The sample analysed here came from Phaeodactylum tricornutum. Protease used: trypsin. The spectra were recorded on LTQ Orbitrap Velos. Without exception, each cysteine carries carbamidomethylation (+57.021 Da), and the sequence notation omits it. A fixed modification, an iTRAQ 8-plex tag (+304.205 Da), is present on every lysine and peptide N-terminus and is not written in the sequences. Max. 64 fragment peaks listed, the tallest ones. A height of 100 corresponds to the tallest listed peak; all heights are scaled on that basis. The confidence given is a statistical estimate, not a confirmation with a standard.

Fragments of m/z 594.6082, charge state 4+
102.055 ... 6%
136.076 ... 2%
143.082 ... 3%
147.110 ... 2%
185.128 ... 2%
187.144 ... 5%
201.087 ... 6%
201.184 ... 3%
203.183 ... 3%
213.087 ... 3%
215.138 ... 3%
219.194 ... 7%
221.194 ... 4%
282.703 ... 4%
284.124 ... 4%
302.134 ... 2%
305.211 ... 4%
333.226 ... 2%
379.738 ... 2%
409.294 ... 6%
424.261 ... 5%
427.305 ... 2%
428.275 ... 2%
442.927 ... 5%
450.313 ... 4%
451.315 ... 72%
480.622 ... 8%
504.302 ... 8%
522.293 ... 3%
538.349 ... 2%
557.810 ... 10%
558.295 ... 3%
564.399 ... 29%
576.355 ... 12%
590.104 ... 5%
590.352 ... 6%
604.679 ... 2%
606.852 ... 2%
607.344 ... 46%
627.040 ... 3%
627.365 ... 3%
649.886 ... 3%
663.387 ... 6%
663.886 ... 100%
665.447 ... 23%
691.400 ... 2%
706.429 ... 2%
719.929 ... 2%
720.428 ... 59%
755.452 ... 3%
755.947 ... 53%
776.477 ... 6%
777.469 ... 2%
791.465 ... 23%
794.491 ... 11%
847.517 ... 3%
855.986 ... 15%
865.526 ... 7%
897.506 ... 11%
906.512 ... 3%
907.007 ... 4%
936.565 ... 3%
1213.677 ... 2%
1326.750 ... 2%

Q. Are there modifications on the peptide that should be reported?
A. Affirmative: deamidation on Q14.

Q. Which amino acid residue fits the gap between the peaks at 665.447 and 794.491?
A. The observed gap, 129.044, agrees with the residue mass of glutamine (Q) with deamidation, 129.043.

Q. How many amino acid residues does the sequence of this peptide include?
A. 17 residues in total.

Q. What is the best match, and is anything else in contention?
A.
1. AGLPREDAVLLAAQ(deam)TLK, almost certain

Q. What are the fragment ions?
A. 663.886 -> b10++, 451.315 -> y1, 720.428 -> b11++, 755.947 -> b12++, 607.344 -> b9++, 564.399 -> y2, 791.465 -> b13++, 665.447 -> y3, 855.986 -> b14++, 794.491 -> y4, 897.506 -> b15-H2O++, 557.810 -> b8++, 865.526 -> y5, 590.352 -> parent-NH3++++, 102.055 -> imm E, 776.477 -> y4-H2O, 201.087 -> AQ(deam) internal, 187.144 -> TL-CO internal, 590.104 -> parent-H2O++++, 424.261 -> y5-H2O++, 282.703 -> y2++, 305.211 -> intact tag, 907.007 -> b15++ 13C, 284.124 -> AQ(deam)T-H2O internal, 847.517 -> y5-H2O, 906.512 -> b15++, 936.565 -> y6, 215.138 -> TL internal, 143.082 -> AA internal, 522.293 -> b7++, 333.226 -> y3++, 302.134 -> AQ(deam)T internal, 777.469 -> y4-NH3, 185.128 -> LA internal, 1213.677 -> b9

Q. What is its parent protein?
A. Pyrroline-5-carboxylate reductase (PTTT1_LOCUS27237, A0A8J9X4B5), residues 174 to 190.